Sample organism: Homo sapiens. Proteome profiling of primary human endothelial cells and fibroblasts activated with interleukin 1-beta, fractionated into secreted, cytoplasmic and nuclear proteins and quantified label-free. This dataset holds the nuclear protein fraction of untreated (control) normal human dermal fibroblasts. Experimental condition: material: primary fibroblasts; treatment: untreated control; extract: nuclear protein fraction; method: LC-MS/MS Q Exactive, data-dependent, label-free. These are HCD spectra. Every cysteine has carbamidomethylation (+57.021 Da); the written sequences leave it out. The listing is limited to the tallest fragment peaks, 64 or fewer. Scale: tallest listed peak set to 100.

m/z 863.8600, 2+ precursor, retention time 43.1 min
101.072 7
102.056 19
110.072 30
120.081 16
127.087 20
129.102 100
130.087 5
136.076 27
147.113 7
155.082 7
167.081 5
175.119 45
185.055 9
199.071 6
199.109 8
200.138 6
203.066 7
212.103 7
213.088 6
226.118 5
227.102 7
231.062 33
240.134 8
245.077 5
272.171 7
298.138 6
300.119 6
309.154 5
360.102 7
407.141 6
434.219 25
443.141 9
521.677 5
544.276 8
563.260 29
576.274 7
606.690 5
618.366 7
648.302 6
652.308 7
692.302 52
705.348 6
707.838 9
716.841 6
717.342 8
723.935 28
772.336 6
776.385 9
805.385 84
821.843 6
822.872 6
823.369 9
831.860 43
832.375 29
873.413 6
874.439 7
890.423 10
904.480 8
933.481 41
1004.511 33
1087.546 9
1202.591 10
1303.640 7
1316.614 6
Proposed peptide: DDETDM[Oxidation]AKLEECVR
Probability correct: 0.90
Explained intensity: 40% | Protein: Elongation factor 1-beta (EEF1B2, P24534) | Location: 150-163
Identified fragments: y6 at 805.385, y5 at 692.302, y1 at 175.119, y7 at 933.481, b2 at 231.062, y8 at 1004.511, y4 at 563.260, y3 at 434.219, imm. E at 102.056, b4-H2O at 443.141, a2 at 203.066, y9 2+ at 576.274, b3 at 360.102